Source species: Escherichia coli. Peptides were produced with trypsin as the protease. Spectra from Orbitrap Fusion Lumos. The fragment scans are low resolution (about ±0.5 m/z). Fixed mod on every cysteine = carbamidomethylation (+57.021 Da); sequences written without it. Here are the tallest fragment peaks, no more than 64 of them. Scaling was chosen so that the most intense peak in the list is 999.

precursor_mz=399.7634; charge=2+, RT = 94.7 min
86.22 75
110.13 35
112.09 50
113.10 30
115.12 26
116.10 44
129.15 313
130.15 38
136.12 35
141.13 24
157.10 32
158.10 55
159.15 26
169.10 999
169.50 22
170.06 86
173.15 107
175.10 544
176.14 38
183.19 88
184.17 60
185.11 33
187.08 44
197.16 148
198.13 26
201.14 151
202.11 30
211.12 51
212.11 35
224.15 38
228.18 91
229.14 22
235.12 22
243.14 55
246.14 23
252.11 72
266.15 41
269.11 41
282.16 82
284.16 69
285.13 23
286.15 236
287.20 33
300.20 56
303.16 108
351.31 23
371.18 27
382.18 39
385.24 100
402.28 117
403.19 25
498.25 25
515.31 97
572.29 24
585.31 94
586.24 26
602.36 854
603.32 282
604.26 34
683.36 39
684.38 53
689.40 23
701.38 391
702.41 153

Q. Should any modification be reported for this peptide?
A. No, none to report.

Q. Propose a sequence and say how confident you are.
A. PVSLVKR - firm, 99%

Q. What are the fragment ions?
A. immonium L/I 86.22 | y1-H2O 157.10 | y1-NH3 158.10 | a2 169.10 | y1 175.10 | b2 197.16 | b3-H2O 266.15 | b3 284.16 | y2-NH3 286.15 | y2 303.16 | y3-NH3 385.24 | y3 402.28 | y3 13C 403.19 | y4 515.31 | y5-NH3 585.31 | y5-NH3 13C 586.24 | y5 602.36 | y5 13C 603.32 | y6-NH3 684.38 | y6 701.38 | y6 13C 702.41

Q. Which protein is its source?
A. Lactose operon repressor (lacI, P03023), residues 320 to 326; number of other genes with the same peptide: 1.

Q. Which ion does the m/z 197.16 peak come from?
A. m/z 197.16 is labelled b2, which refers to the first 2 residues (PV), charge 1+.

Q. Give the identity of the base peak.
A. mz=169.10; ion=a2; description=the first 2 residues (PV), charge 1+, minus CO